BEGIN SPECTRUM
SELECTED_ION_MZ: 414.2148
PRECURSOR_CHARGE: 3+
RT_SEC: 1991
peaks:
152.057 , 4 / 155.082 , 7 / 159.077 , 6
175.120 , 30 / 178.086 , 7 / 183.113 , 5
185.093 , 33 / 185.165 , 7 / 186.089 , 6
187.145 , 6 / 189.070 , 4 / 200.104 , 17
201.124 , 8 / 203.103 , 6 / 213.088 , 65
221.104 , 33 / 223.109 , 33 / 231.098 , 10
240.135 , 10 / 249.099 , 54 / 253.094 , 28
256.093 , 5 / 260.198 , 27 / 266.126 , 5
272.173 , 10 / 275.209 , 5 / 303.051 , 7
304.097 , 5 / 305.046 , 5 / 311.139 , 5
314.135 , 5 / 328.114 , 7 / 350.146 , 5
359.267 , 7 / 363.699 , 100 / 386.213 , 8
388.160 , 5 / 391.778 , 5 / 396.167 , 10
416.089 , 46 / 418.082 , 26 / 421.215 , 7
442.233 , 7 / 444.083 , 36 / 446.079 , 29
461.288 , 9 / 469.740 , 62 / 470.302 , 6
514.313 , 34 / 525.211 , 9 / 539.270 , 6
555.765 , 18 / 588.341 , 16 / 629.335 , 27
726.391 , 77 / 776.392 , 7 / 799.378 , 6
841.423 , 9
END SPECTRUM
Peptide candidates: {"[-17.0265]-QHFEKPSEKK": 0.90}
Modified residues: cyclisation to pyroglutamate on the N-terminus; Molecular formula: C56H85N15O17; Calculated mass: 1239.6248 Da; Precursor mass error: -1.8 ppm; Intensity explained: 12%; Bonds covered: 5 of 9; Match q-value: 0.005; Observed mass: 1239.623 Da; Order not shown by the fragments: Q1-H2, P6-E8
Marked peaks:
275.209	y2
588.341	y5
249.099	b2
396.167	b3
525.211	b4
221.104	a2
Probably co-isolated: MGDPDPDKNPR, charge 3, m/z 414.52; its peaks: y1 175.120, b2 189.070, y2 272.173, b3 304.097, y3 386.213, y4 514.313, y5 629.335, y6 726.391, y7 841.423

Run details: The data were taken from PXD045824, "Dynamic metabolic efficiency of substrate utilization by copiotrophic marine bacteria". The study's record names Alteromonas macleodii and Ruegeria pomeroyi DSS-3. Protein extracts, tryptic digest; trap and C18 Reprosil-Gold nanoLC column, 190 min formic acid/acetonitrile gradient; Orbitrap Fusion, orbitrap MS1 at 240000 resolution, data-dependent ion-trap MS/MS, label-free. Conditions of this sample: strain: DSS-3; material: cells; medium: acetate. Cleavage enzyme: trypsin. Measured on Orbitrap Fusion.